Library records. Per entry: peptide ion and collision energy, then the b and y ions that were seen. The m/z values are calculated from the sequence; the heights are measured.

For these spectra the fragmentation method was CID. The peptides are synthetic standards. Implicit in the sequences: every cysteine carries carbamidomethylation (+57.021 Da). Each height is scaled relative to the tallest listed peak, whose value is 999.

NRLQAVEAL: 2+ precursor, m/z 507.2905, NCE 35
203.14	97 <y2>
271.15	25 <b2>
292.17	4 <b5(2+)>
332.18	170 <y3>
341.70	19 <b6(2+)>
384.24	25 <b3>
406.22	121 <b7(2+)>
431.25	47 <y4>
441.74	999 <b8(2+)>
450.27	32 <y8(2+)>
512.29	12 <b4>
583.33	47 <b5>
630.35	14 <y6>
682.40	405 <b6>
743.43	19 <y7>
811.44	218 <b7>
882.48	123 <b8>
899.53	2 <y8>

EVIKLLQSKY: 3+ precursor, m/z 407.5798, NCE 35
182.08	226 <y1>
199.11	10 <y3(2+)>
229.12	9 <b2>
263.14	156 <y4(2+)>
292.19	3 <b5(2+)>
310.18	140 <y2>
319.68	71 <y5(2+)>
342.20	10 <b3>
348.74	9 <b6(2+)>
376.22	112 <y6(2+)>
397.21	232 <y3>
412.77	1 <b7(2+)>
440.27	918 <y7(2+)>
456.28	1 <b8(2+)>
470.30	3 <b4>
496.81	326 <y8(2+)>
520.33	31 <b9(2+)>
525.27	999 <y4>
546.34	6 <y9(2+)>
583.38	1 <b5>
638.35	13 <y5>
696.47	7 <b6>
751.43	3 <y6>
879.53	1 <y7>

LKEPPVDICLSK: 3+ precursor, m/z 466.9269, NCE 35
147.11	15 <y1>
174.12	1 <y3(2+)>
186.12	11 <b3(2+)>
234.14	76 <y2>
242.19	141 <b2>
254.13	31 <y4(2+)>
283.17	318 <b5(2+)>
310.68	223 <y5(2+)>
332.71	445 <b6(2+)>
347.23	75 <y3>
368.19	195 <y6(2+)>
371.23	132 <b3>
390.22	319 <b7(2+)>
446.76	209 <b8(2+)>
468.28	1 <b4>
507.26	422 <y4>
514.78	152 <y9(2+)>
526.78	72 <b9(2+)>
565.33	63 <b5>
579.30	190 <y10(2+)>
583.32	106 <b10(2+)>
620.34	295 <y5>
626.83	114 <b11(2+)>
643.34	161 <y11(2+)>
664.40	135 <b6>
735.37	999 <y6>
779.43	139 <b7>
834.44	55 <y7>
892.51	7 <b8>
931.49	17 <y8>
1028.54	3 <y9>
1052.54	2 <b9>
1157.59	1 <y10>

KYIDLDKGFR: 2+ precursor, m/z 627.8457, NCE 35
292.17	43 <b2>
317.18	4 <b5(2+)>
322.19	34 <y2>
368.21	34 <y6(2+)>
379.21	113 <y3>
405.25	51 <b3>
425.72	65 <y7(2+)>
467.26	2 <b8(2+)>
482.27	77 <y8(2+)>
507.30	816 <y4>
520.28	161 <b4>
540.79	30 <b9(2+)>
563.80	999 <y9(2+)>
622.33	101 <y5>
633.36	5 <b5>
735.41	304 <y6>
748.39	414 <b6>
850.44	448 <y7>
876.48	49 <b7>
933.50	14 <b8>
963.53	475 <y8>
1080.57	40 <b9>
1126.59	248 <y9>

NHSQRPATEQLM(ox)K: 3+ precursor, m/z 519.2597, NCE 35
147.11	1 <y1>
147.58	1 <y2(2+)>
170.07	1 <b3(2+)>
234.10	2 <b4(2+)>
252.11	175 <b2>
268.15	1 <y4(2+)>
294.15	24 <y2>
312.15	26 <b5(2+)>
339.14	14 <b3>
360.68	1 <b6(2+)>
383.19	3 <y6(2+)>
396.20	5 <b7(2+)>
407.23	8 <y3>
418.71	1 <y7(2+)>
446.72	7 <b8(2+)>
467.20	16 <b4>
467.24	16 <y8(2+)>
511.24	21 <b9(2+)>
535.29	20 <y4>
545.29	21 <y9(2+)>
575.27	71 <b10(2+)>
609.32	218 <y10(2+)>
623.30	54 <b5>
631.82	94 <b11(2+)>
652.84	999 <y11(2+)>
664.33	15 <y5>
705.33	102 <b12(2+)>
720.35	1 <b6>
721.36	9 <y12(2+)>
765.38	12 <y6>
791.39	1 <b7>
836.42	2 <y7>
892.44	2 <b8>
933.47	25 <y8>
1021.48	2 <b9>
1089.57	1 <y9>
1149.54	1 <b10>
1217.63	1 <y10>
1262.62	1 <b11>

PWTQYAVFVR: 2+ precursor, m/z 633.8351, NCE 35
274.19	34 <y2>
284.14	294 <b2>
377.72	1 <y6(2+)>
385.19	87 <b3>
421.26	212 <y3>
492.27	3 <y8(2+)>
513.25	65 <b4>
520.32	128 <y4>
585.31	46 <y9(2+)>
591.36	250 <y5>
676.31	94 <b5>
747.35	50 <b6>
754.42	263 <y6>
846.41	93 <b7>
882.48	260 <y7>
983.53	999 <y8>
993.48	34 <b8>
1092.55	51 <b9>
1169.61	76 <y9>

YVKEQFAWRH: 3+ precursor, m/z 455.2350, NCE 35
156.08	70 <y1>
249.63	50 <y3(2+)>
263.14	131 <b2>
285.15	113 <y4(2+)>
312.18	74 <y2>
324.67	11 <b5(2+)>
358.68	109 <y5(2+)>
391.23	16 <b3>
398.21	89 <b6(2+)>
422.71	13 <y6(2+)>
433.72	97 <b7(2+)>
487.24	90 <y7(2+)>
498.26	642 <y3>
520.28	35 <b4>
526.76	5 <b8(2+)>
551.28	999 <y8(2+)>
569.29	340 <y4>
600.82	245 <y9(2+)>
604.81	232 <b9(2+)>
648.34	94 <b5>
716.36	55 <y5>
795.40	70 <b6>
844.42	14 <y6>
866.44	17 <b7>
973.46	16 <y7>
1052.52	1 <b8>

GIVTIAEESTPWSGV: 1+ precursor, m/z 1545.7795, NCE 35
484.31	316 <b5>
545.27	349 <y5>
646.32	132 <y6>
684.39	79 <b7>
733.35	272 <y7>
813.44	460 <b8>
862.39	433 <y8>
900.47	224 <b9>
991.44	741 <y9>
1001.51	557 <b10>
1062.47	200 <y10>
1098.57	122 <b11>
1175.56	267 <y11>
1276.61	96 <y12>
1284.65	241 <b12>
1371.68	999 <b13>
1428.70	606 <b14>
1488.76	282 <y14>

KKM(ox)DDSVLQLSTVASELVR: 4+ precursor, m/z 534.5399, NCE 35
175.12	85 <y1>
194.14	1 <y3(2+)>
212.10	1 <b5(3+)>
241.11	5 <b6(3+)>
257.20	10 <b2>
258.66	16 <y4(2+)>
260.13	6 <b4(2+)>
274.13	292 <b7(3+)>
274.19	292 <y2>
302.18	133 <y5(2+)>
311.83	3 <b8(3+)>
317.65	21 <b5(2+)>
337.70	179 <y6(2+)>
354.51	9 <b9(3+)>
361.16	9 <b6(2+)>
387.23	413 <y7(2+)>
387.27	413 <y3>
392.21	52 <b10(3+)>
404.23	6 <b3>
410.70	42 <b7(2+)>
421.22	208 <b11(3+)>
437.75	80 <y8(2+)>
454.90	30 <b12(3+)>
467.24	110 <b8(2+)>
481.27	49 <y9(2+)>
487.93	520 <b13(3+)>
516.31	390 <y4>
519.26	69 <b4>
531.27	3 <b9(2+)>
540.62	53 <b15(3+)>
583.63	186 <b16(3+)>
587.81	348 <b10(2+)>
603.35	711 <y5>
621.32	708 <b17(3+)>
631.33	248 <b11(2+)>
634.29	25 <b5>
658.38	43 <y12(2+)>
674.38	999 <y6>
681.85	620 <b12(2+)>
721.32	14 <b6>
731.38	819 <b13(2+)>
751.43	16 <y14(2+)>
766.90	473 <b14(2+)>
773.45	87 <y7>
810.42	72 <b15(2+)>
820.39	27 <b7>
866.46	10 <y16(2+)>
874.94	456 <b16(2+)>
931.48	114 <b17(2+)>
933.47	11 <b8>
961.53	7 <y9>
1074.62	1 <y10>
1261.65	1 <b11>
1362.69	1 <b12>

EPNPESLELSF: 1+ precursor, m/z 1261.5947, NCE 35
366.20	6 <y3>
438.20	124 <b4>
495.24	13 <y4>
567.24	50 <b5>
608.33	55 <y5>
654.27	39 <b6>
695.36	33 <y6>
767.36	280 <b7>
824.40	7 <y7>
896.40	400 <b8>
921.46	517 <y8>
1009.48	999 <b9>
1035.50	77 <y9>
1096.52	656 <b10>
1132.55	18 <y10>

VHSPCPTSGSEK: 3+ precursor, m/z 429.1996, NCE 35
147.11	19 <y1>
210.61	5 <y4(2+)>
211.11	6 <b4(2+)>
237.13	278 <b2>
254.12	23 <y5(2+)>
276.16	5 <y2>
291.13	778 <b5(2+)>
324.17	45 <b3>
339.66	62 <b6(2+)>
353.17	999 <y7(2+)>
363.19	16 <y3>
390.18	684 <b7(2+)>
420.21	213 <y4>
421.22	59 <b4>
462.21	18 <b9(2+)>
481.72	11 <y9(2+)>
505.72	17 <b10(2+)>
507.24	363 <y5>
525.23	48 <y10(2+)>
570.24	44 <b11(2+)>
581.25	456 <b5>
608.29	50 <y6>
705.34	696 <y7>
779.35	15 <b7>
866.38	1 <b8>

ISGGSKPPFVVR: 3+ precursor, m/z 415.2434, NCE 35
175.12	2 <y1>
187.13	1 <y3(2+)>
201.12	130 <b2>
258.14	1 <b3>
260.67	1 <y4(2+)>
265.65	1 <b6(2+)>
274.19	2 <y2>
309.19	2 <y5(2+)>
314.18	3 <b7(2+)>
315.17	2 <b4>
357.72	21 <y6(2+)>
362.70	4 <b8(2+)>
373.26	8 <y3>
402.20	3 <b5>
421.77	5 <y7(2+)>
436.24	2 <b9(2+)>
465.28	12 <y8(2+)>
485.77	1 <b10(2+)>
493.79	15 <y9(2+)>
520.32	4 <y4>
522.30	999 <y10(2+)>
530.29	5 <b6>
535.31	1 <b11(2+)>
565.82	585 <y11(2+)>
617.38	6 <y5>
627.35	1 <b7>
714.43	14 <y6>
842.52	1 <y7>
871.47	1 <b9>

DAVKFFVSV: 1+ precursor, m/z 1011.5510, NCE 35
286.14	7 <b3>
304.19	8 <y3>
414.23	60 <b4>
451.26	10 <y4>
561.30	186 <b5>
598.32	12 <y5>
708.37	364 <b6>
726.42	187 <y6>
807.44	999 <b7>
825.49	70 <y7>
894.47	442 <b8>
896.52	88 <y8>

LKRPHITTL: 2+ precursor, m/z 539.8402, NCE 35
233.15	95 <y2>
242.19	21 <b2>
248.17	4 <b4(2+)>
292.67	3 <y5(2+)>
334.20	38 <y3>
341.20	6 <y6(2+)>
373.25	84 <b6(2+)>
398.29	345 <b3>
419.25	17 <y7(2+)>
423.77	335 <b7(2+)>
447.28	18 <y4>
474.29	999 <b8(2+)>
483.30	315 <y8(2+)>
495.34	42 <b4>
584.34	1 <y5>
632.40	115 <b5>
681.39	148 <y6>
745.48	355 <b6>
837.49	77 <y7>
846.53	80 <b7>
947.58	112 <b8>
965.59	13 <y8>